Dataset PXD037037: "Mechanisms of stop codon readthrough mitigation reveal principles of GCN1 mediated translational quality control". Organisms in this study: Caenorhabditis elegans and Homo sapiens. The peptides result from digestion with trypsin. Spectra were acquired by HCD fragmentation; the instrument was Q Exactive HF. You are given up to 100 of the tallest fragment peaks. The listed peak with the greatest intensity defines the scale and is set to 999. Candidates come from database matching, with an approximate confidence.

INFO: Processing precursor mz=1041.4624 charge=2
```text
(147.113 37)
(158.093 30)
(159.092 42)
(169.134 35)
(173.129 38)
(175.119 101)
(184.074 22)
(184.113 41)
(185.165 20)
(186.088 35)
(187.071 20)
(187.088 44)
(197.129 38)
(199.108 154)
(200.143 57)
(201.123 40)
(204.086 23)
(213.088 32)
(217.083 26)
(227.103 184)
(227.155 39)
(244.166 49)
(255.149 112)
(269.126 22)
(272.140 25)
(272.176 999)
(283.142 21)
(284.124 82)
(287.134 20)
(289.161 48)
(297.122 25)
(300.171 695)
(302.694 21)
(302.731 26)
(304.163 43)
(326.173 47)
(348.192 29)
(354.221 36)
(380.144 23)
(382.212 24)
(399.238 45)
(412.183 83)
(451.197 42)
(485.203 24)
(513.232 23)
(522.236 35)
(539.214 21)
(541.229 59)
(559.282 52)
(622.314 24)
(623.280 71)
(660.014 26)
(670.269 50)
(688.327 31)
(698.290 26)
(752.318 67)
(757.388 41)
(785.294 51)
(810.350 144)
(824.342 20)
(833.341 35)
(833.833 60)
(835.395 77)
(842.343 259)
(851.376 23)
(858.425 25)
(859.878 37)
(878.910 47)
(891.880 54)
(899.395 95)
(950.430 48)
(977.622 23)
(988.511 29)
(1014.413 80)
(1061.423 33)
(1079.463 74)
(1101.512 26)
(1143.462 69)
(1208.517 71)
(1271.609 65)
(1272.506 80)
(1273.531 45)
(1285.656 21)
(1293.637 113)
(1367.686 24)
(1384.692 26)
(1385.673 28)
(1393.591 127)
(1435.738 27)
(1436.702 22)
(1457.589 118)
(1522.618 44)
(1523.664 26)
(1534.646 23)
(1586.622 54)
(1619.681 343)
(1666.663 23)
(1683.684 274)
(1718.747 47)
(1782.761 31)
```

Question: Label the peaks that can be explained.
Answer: 175.119 y1+ +R; 304.163 y2+ +E; 451.197 y3+ +M[Oxidation]; 522.236 y4+ +A; 623.280 y5+ +T; 752.318 y6+ +E; 899.395 y7+ +F; 1014.413 y8+ +D; 1143.462 y9+ +E; 1272.506 y10+ +E; 1457.589 y12+ +GQ; 1586.622 y13+ +E; 1683.684 y14+ +P; 842.343 y14++; 1782.761 y15+ +V; 891.880 y15++; 300.171 b2+ +WI; 399.238 b3+ +V; 158.093 y1-NH3+; 287.134 y2-NH3+; 559.282 y5-CH4SO+; 688.327 y6-CH4SO+; 835.395 y7-CH4SO+; 1079.463 y9-CH4SO+; 1393.591 y12-CH4SO+; 785.294 y13-NH3++; 1619.681 y14-CH4SO+; 1666.663 y14-NH3+; 810.350 y14-CH4SO++; 833.341 y14-H2O++; 833.833 y14-NH3++; 1718.747 y15-CH4SO+; 859.878 y15-CH4SO++; 272.176 a2+; 169.134 int VP-CO; 186.088 int GQ; 187.071 int EG; 197.129 int VP; 199.108 int PE-CO; 227.103 int PE; 284.124 int PEG; 326.173 int VPE; 412.183 int PEGQ; 541.229 int PEGQE; 670.269 int PEGQEE; 159.092 imm W

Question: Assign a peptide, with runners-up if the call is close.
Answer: WIVPEGQEEDFETAM[Oxidation]ER (confident)